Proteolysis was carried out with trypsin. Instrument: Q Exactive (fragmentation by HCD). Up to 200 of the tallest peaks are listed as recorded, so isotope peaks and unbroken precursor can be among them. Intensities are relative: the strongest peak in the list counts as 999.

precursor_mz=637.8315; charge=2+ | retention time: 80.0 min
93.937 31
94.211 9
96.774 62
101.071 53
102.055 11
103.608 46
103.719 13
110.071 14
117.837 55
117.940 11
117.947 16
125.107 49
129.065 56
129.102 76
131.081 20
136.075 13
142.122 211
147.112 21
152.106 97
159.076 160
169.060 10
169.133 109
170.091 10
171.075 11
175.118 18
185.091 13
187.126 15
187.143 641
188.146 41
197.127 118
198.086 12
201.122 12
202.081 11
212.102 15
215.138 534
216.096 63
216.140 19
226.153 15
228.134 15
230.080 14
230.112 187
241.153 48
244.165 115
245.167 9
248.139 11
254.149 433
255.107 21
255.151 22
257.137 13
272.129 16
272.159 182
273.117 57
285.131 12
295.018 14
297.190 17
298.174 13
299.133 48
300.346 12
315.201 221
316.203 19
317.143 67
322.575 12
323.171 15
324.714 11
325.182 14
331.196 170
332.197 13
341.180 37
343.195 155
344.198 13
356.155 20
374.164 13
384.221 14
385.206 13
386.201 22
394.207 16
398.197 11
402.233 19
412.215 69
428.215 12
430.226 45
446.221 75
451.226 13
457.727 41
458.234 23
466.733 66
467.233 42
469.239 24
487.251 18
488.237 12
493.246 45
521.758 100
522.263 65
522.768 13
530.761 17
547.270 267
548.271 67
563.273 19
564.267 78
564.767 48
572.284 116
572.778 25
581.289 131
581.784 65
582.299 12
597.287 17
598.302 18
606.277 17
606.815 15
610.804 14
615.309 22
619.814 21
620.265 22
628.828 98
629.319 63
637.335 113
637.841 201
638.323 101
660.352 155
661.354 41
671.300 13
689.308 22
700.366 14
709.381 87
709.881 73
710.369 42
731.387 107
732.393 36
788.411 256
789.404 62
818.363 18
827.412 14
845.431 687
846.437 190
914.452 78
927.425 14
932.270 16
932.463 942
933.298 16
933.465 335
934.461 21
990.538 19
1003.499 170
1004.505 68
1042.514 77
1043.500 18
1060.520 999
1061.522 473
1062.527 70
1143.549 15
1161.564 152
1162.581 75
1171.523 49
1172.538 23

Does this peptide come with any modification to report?
None.

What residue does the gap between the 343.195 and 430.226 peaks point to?
The two peaks differ by 87.031; this matches serine (S), residue mass 87.032.

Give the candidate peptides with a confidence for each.
1) LTGASGGAITDSPK (confidence 0.99)

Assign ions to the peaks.
1060.520 y12, 932.463 y10, 845.431 y9, 187.143 a2, 215.138 b2, 1061.522 y12 13C, 254.149 b3-H2O, 933.465 y10 13C, 547.270 y5, 788.411 y8, 315.201 a4, 846.437 y9 13C, 230.112 internal-TGA, 272.159 b3, 331.196 y3, 1003.499 y11, 159.076 internal-TG, 343.195 b4, 660.352 y6, 1161.564 y13, 581.289 y13++, 197.127 b2-H2O, 572.284 y13-H2O++, 244.165 y2, 731.387 y7, 521.758 y12-H2O++, 628.828 prec-H2O++, 914.452 y10-H2O, 1042.514 y12-H2O, 129.102 y1-H2O, 446.221 y4, 1062.527 y12 13C2, 412.215 b5-H2O, 1004.505 y11 13C, 548.271 y5 13C, 317.143 internal-TGAS, 466.733 y10++, 522.263 y12-H2O++ 13C, 216.096 internal-GAS, 629.319 prec-NH3++, 273.117 internal-GASG, 129.065 internal-GA, 101.071 internal-GA-CO, 493.246 y11-H2O++, 430.226 b5, 467.233 y10++ 13C, 661.354 y6 13C, 188.146 a2 13C, 457.727 y10-H2O++, 732.393 y7 13C, 572.778 y13-NH3++, 469.239 b6-H2O, 458.234 y10-H2O++ 13C, 255.151 b3-H2O 13C, 615.309 b8, 147.112 y1, 934.461 y10 13C2, 131.081 internal-TG-CO, 216.140 b2 13C, 316.203 a4 13C, 402.233 a5, 487.251 b6, 1043.500 y12-NH3, 530.761 y12++, 1143.549 y13-H2O, 212.102 internal-TGA-H2O, 226.153 y2-H2O, 325.182 b4-H2O, 827.412 y9-H2O, 344.198 b4 13C, 522.768 y12-H2O++ 13C2, 332.197 y3 13C, 185.091 internal-SP, 428.215 y4-H2O, 198.086 internal-GAS-H2O, 202.081 internal-SGG, 245.167 y2 13C

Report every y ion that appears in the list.
y1, y2, y3, y4, y5, y6, y7, y8, y9, y10, y11, y12 and y13.